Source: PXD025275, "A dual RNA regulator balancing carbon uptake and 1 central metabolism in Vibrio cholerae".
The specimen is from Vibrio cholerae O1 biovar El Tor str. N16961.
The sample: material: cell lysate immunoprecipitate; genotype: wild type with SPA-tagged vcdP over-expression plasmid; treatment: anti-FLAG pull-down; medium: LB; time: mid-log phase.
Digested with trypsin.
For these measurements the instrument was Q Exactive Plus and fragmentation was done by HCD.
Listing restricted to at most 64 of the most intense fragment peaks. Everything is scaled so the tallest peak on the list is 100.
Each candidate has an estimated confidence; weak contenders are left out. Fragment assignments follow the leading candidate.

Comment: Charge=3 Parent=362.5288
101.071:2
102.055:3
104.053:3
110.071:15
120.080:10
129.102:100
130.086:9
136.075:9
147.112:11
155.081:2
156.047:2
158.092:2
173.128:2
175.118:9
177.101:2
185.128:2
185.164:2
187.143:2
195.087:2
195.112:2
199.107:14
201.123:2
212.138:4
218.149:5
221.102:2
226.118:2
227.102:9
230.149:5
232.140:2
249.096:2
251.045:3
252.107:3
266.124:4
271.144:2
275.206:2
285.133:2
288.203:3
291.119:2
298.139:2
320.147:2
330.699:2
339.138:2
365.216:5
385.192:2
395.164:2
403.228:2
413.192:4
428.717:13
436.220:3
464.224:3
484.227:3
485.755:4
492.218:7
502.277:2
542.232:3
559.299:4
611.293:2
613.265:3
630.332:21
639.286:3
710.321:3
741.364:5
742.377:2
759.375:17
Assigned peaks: 147.112 (y1+ +K); 218.149 (y2+ +A); 365.216 (y3+ +F); 502.277 (y4+ +H); 559.299 (y5+ +G); 630.332 (y6+ +A); 759.375 (y7+ +E); 428.717 (y8++ +P); 230.149 (b2+ +TK); 129.102 (y1-H2O+); 130.086 (y1-NH3+); 201.123 (y2-NH3+); 741.364 (y7-H2O+); 212.138 (b2-H2O+); 266.124 (internal-AGH); 298.139 (internal-PEA); 395.164 (internal-EAGH); 413.192 (internal-AGHF); 492.218 (internal-PEAGH); 639.286 (internal-PEAGHF); 102.055 (E immonium); 110.071 (H immonium); 120.080 (F immonium)
Leading candidate: TKPEAGHFAK
Confidence: 99%
Other contenders: -
Mods: none | Elemental formula: C49H76N14O14 | Calculated monoisotopic mass: 1084.5665 Da | Share of listed intensity explained: 68% | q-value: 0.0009 | Termini: one end was not made by the enzyme | Residues the ladder does not order: T1-K2